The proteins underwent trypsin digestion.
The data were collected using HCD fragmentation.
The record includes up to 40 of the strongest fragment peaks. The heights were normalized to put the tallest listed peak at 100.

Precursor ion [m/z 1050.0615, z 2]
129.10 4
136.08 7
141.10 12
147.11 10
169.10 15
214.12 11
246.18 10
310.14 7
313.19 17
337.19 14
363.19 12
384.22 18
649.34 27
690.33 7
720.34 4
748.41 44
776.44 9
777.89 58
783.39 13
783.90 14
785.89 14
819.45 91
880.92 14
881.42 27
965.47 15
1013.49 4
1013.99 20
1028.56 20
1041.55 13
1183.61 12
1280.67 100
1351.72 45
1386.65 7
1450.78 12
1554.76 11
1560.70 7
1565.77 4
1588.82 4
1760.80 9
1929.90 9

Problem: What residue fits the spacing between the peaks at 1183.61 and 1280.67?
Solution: The interval measures 97.06 and matches proline (P), residue mass 97.05.

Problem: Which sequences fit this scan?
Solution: {"[+43.0058]-AVVAQHVAPPPGIVEIDSEK": 0.99}

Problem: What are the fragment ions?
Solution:
m/z 129.10: y1-H2O
m/z 141.10: internal-AP-CO
m/z 147.11: y1
m/z 169.10: internal-AP
m/z 214.12: b2
m/z 313.19: b3
m/z 363.19: y3
m/z 384.22: b4
m/z 649.34: b6
m/z 720.34: y6
m/z 748.41: b7
m/z 819.45: b8
m/z 1041.55: precursor-NH3^2
m/z 1183.61: y11
m/z 1280.67: y12
m/z 1351.72: y13
m/z 1450.78: y14